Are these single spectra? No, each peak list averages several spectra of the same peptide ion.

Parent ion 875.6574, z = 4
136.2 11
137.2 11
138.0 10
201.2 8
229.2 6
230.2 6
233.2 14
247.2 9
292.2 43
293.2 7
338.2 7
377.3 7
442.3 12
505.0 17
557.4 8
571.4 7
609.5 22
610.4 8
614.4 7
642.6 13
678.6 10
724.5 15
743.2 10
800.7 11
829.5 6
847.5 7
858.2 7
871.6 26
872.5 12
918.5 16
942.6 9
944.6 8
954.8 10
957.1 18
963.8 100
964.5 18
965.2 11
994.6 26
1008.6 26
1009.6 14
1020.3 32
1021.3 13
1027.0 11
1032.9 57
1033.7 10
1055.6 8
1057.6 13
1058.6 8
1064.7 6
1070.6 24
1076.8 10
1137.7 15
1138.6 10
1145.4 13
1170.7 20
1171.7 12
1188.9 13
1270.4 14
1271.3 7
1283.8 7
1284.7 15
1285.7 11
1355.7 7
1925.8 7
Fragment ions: 609.5 y(5) | 724.5 y(6) +D | 871.6 y(7) +F | 1008.6 y(8) +H | 505.0 y(8)++ | 1137.7 y(9) +E | 1284.7 y(10) +F | 1355.7 y(11) +A | 678.6 y(11)++ | 743.2 y(12)++ +E | 800.7 y(13)++ +D | 858.2 y(14)++ +D | 1925.8 y(16) +PN | 963.8 y(16)++ | 1020.3 y(17)++ +L | 1076.8 y(18)++ +L | 1145.4 y(19)++ +H | 1188.9 y(20)++ +S | 1270.4 y(21)++ +Y | 847.5 y(21)+++ | 918.5 y(23)+++ +NV | 994.6 y(25)+++ +LD | 1032.9 y(26)+++ +D | 1070.6 y(27)+++ +I | 292.2 b(3) +SGF | 944.6 b(9)-NH3 | 377.3 a(4) | 136.2 immonium Y | 610.4 y(5) iso1 | 872.5 y(7) iso1 | 1009.6 y(8) iso1 | 1138.6 y(9) iso1 | 1285.7 y(10) iso1
Rank 1: SGFIDLDNVYSHLLPNDDEAFEHFDSFISR 0.99
Formula: C158H223N39O52
Monoisotopic mass: 3498.6004 Da
Bonds covered: 20 of 29

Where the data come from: Sample: Zea mays. Tandem mass spectra were obtained by HCD. Expect fragment mass errors of up to 0.5 m/z.